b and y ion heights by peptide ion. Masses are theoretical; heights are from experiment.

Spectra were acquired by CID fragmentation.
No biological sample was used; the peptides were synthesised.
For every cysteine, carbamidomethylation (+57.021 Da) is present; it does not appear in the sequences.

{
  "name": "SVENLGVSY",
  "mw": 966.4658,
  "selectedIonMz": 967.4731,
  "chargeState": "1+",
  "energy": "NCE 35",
  "data": [[430.193, 33, "b4"], [538.287, 133, "y5"], [543.277, 350, "b5"], [600.299, 150, "b6"], [652.330, 233, "y6"], [699.367, 999, "b7"], [781.373, 150, "y7"], [786.399, 500, "b8"]]
}

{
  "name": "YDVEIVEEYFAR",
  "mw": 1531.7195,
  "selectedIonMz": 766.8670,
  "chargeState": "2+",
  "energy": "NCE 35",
  "data": [[246.156, 40, "y2"], [279.098, 60, "b2"], [378.166, 70, "b3"], [393.224, 160, "y3"], [457.224, 50, "y7^2"], [507.209, 190, "b4"], [556.288, 300, "y4"], [620.293, 370, "b5"], [627.822, 60, "y10^2"], [685.330, 240, "y5"], [719.361, 280, "b6"], [814.373, 719, "y6"], [848.404, 100, "b7"], [913.441, 999, "y7"], [977.446, 130, "b8"], [1026.526, 370, "y8"], [1140.510, 130, "b9"], [1155.568, 230, "y9"], [1254.636, 90, "y10"], [1287.578, 80, "b10"], [1358.615, 60, "b11"]]
}

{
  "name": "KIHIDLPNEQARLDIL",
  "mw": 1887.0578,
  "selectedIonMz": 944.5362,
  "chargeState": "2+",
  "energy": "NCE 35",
  "data": [[379.245, 40, "b3"], [466.272, 10, "b8^2"], [479.272, 100, "y8^2"], [492.329, 120, "b4"], [530.793, 20, "b9^2"], [584.820, 20, "y10^2"], [607.356, 390, "b5"], [629.398, 160, "y5"], [630.341, 40, "b11^2"], [698.875, 40, "y12^2"], [700.435, 160, "y6"], [708.391, 90, "b12^2"], [720.440, 350, "b6"], [755.417, 50, "y13^2"], [764.933, 110, "b13^2"], [822.447, 879, "b14^2"], [823.947, 689, "y14^2"], [828.494, 120, "y7"], [878.989, 999, "b15^2"], [880.489, 340, "y15^2"], [931.536, 30, "b8"], [957.536, 20, "y8"], [1060.579, 70, "b9"], [1071.579, 40, "y9"], [1168.632, 969, "y10"], [1188.637, 50, "b10"], [1259.674, 20, "b11"], [1281.716, 839, "y11"], [1396.743, 509, "y12"], [1509.827, 280, "y13"], [1646.886, 50, "y14"]]
}

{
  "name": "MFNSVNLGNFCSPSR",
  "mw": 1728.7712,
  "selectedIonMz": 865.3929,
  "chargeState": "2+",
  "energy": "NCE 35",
  "data": [[279.116, 10, "b2"], [359.204, 120, "y3"], [393.159, 30, "b3"], [446.236, 200, "y4"], [480.191, 40, "b4"], [579.260, 70, "b5"], [606.266, 220, "y5"], [693.302, 60, "b6"], [726.338, 100, "y13^2"], [753.335, 250, "y6"], [799.873, 40, "y14^2"], [806.387, 200, "b7"], [924.399, 999, "y8"], [977.451, 50, "b9"], [1037.483, 260, "y9"], [1124.519, 80, "b10"], [1151.526, 909, "y10"], [1250.595, 170, "y11"], [1284.550, 80, "b11"], [1337.627, 130, "y12"], [1371.582, 80, "b12"], [1451.670, 40, "y13"], [1555.667, 30, "b14"]]
}

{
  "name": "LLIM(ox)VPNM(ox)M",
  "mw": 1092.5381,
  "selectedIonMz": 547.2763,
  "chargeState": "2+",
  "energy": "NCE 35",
  "data": [[227.175, 40, "b2"], [297.094, 60, "y2"], [340.259, 20, "b3"], [411.137, 50, "y3"], [487.295, 100, "b4"], [508.189, 999, "y4"], [586.363, 929, "b5"], [607.258, 80, "y5"], [683.416, 30, "b6"], [754.293, 90, "y6"], [797.459, 70, "b7"], [944.494, 70, "b8"]]
}

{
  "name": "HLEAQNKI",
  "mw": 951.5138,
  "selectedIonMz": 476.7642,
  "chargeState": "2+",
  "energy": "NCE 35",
  "data": [[226.119, 630, "b4^2"], [251.150, 977, "b2"], [251.653, 109, "y4^2"], [260.197, 109, "y2"], [374.240, 109, "y3"], [380.193, 304, "b3"], [408.235, 87, "y7^2"], [411.217, 326, "b7^2"], [451.230, 326, "b4"], [502.298, 43, "y4"], [573.336, 239, "y5"], [579.289, 825, "b5"], [693.331, 673, "b6"], [702.378, 999, "y6"], [815.462, 326, "y7"], [821.426, 217, "b7"]]
}

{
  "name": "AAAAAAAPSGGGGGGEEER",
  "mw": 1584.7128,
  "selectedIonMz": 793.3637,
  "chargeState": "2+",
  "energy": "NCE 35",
  "data": [[285.156, 30, "b4"], [356.193, 80, "b5"], [427.230, 190, "b6"], [433.204, 10, "y3"], [498.267, 290, "b7"], [544.734, 30, "y12^2"], [580.252, 30, "y13^2"], [595.320, 10, "b8"], [615.771, 10, "y14^2"], [619.268, 10, "y5"], [651.289, 10, "y15^2"], [682.352, 10, "b9"], [686.808, 20, "y16^2"], [722.327, 20, "y17^2"], [733.311, 20, "y7"], [739.373, 20, "b10"], [847.354, 30, "y9"], [853.416, 10, "b12"], [904.375, 30, "y10"], [910.438, 20, "b13"], [991.408, 20, "y11"], [1088.460, 999, "y12"], [1153.523, 20, "b16"], [1159.497, 190, "y13"], [1230.535, 80, "y14"], [1301.572, 30, "y15"], [1411.608, 10, "b18"]]
}

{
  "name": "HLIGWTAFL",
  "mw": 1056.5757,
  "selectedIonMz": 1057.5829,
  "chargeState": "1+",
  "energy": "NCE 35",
  "data": [[364.234, 50, "b3"], [421.256, 40, "b4"], [607.335, 230, "b5"], [694.356, 20, "y6"], [708.383, 180, "b6"], [779.420, 529, "b7"], [807.440, 150, "y7"], [920.524, 40, "y8"], [926.488, 999, "b8"]]
}

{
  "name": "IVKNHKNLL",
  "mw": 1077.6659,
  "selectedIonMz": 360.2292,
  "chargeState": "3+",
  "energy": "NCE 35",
  "data": [[132.102, 50, "y1"], [213.160, 70, "b2"], [228.152, 20, "b4^2"], [245.186, 10, "y2"], [296.682, 10, "b5^2"], [312.695, 20, "y5^2"], [341.255, 20, "b3"], [369.716, 20, "y6^2"], [417.751, 70, "b7^2"], [433.764, 699, "y7^2"], [455.298, 10, "b4"], [474.293, 250, "b8^2"], [483.298, 999, "y8^2"], [487.324, 30, "y4"], [738.426, 20, "y6"]]
}

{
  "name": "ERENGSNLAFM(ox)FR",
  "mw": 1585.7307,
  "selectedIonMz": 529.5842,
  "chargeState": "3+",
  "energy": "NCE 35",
  "data": [[175.119, 30, "y1"], [286.151, 20, "b2"], [308.649, 110, "y4^2"], [322.187, 90, "y2"], [337.149, 10, "b6^2"], [344.168, 150, "y5^2"], [394.170, 50, "b7^2"], [400.710, 80, "y6^2"], [450.712, 509, "b8^2"], [457.731, 60, "y7^2"], [469.223, 310, "y3"], [486.231, 500, "b9^2"], [501.247, 80, "y8^2"], [559.765, 30, "b10^2"], [616.291, 999, "y4"], [633.283, 90, "b11^2"], [673.290, 80, "b6"], [687.328, 699, "y5"], [706.817, 50, "b12^2"], [787.333, 100, "b7"], [800.412, 50, "y6"], [900.417, 50, "b8"], [971.454, 30, "b9"]]
}

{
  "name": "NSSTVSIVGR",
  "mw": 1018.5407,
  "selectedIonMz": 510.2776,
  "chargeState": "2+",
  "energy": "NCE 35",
  "data": [[175.119, 82, "y1"], [202.082, 205, "b2"], [232.140, 260, "y2"], [289.114, 123, "b3"], [331.209, 370, "y3"], [390.162, 96, "b4"], [409.740, 27, "y8^2"], [444.293, 301, "y4"], [453.256, 137, "y9^2"], [489.230, 219, "b5"], [531.325, 999, "y5"], [576.262, 68, "b6"], [630.393, 479, "y6"], [689.346, 68, "b7"], [731.441, 657, "y7"], [788.415, 123, "b8"], [818.473, 342, "y8"], [845.436, 41, "b9"], [905.505, 14, "y9"]]
}

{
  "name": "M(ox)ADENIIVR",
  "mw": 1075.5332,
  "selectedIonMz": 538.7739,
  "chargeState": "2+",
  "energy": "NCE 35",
  "data": [[175.119, 210, "y1"], [219.080, 270, "b2"], [274.187, 460, "y2"], [334.107, 160, "b3"], [387.271, 979, "y3"], [429.738, 20, "y7^2"], [463.149, 150, "b4"], [500.355, 210, "y4"], [577.192, 80, "b5"], [614.398, 370, "y5"], [690.276, 350, "b6"], [743.441, 500, "y6"], [803.360, 170, "b7"], [858.468, 999, "y7"], [902.429, 230, "b8"], [929.505, 150, "y8"]]
}